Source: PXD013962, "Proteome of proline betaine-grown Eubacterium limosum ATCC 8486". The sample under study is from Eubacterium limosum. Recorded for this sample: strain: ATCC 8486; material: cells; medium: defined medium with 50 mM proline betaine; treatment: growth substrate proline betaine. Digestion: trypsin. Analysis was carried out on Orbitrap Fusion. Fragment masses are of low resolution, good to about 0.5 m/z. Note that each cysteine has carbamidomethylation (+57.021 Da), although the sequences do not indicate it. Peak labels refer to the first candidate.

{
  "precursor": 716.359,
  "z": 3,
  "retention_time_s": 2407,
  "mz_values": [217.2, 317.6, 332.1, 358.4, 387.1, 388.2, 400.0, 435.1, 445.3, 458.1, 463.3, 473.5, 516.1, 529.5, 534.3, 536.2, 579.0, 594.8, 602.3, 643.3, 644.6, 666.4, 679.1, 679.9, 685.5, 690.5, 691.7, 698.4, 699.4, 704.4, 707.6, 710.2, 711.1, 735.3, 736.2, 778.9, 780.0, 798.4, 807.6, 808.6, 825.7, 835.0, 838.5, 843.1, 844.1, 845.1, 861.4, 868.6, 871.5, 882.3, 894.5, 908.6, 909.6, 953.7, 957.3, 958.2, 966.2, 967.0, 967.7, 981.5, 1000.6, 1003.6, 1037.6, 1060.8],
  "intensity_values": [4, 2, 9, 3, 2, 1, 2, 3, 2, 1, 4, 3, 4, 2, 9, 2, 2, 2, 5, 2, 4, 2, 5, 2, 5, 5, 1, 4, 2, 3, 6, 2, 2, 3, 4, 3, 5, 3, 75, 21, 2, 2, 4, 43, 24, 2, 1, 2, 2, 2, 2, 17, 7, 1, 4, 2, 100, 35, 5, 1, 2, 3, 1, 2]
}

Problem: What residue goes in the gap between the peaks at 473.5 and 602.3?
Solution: The two peaks differ by 128.8; this matches glutamate (E), residue mass 129.0.

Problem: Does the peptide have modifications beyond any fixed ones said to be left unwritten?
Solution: No reportable modification.

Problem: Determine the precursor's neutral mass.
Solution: First m/z − 1.00728, then × 3: 2146.055 Da.

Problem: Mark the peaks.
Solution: {"473.5": "y4", "602.3": "y5 +E", "358.4": "y6^2 +L", "579.0": "y10^2", "679.1": "y12^2 +EA", "778.9": "y14^2 +SI", "807.6": "y15^2 +G", "843.1": "y16^2 +A", "908.6": "y17^2 +M", "966.2": "y18^2 +D", "217.2": "b2 +SE", "332.1": "b3 +D", "463.3": "b4 +M", "534.3": "b5 +A", "698.4": "y6-17", "516.1": "b5-18", "699.4": "y6-17 iso1"}

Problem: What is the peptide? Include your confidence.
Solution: {"SEDMAGSIEAVVDKLEGQLR": "99%"}

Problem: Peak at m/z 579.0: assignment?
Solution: Peak at m/z 579.0, assigned y10^2: the last 10 residues (VVDKLEGQLR), charge 2+.

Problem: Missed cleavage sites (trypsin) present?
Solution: n = 1; after K14.

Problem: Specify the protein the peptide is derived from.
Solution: Ribosome hibernation promoting factor (hpf, A0A0U3FI06), residues 67 to 86.

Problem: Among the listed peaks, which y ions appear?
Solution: y4, y5, y6, y10, y12, y14, y15, y16, y17 and y18.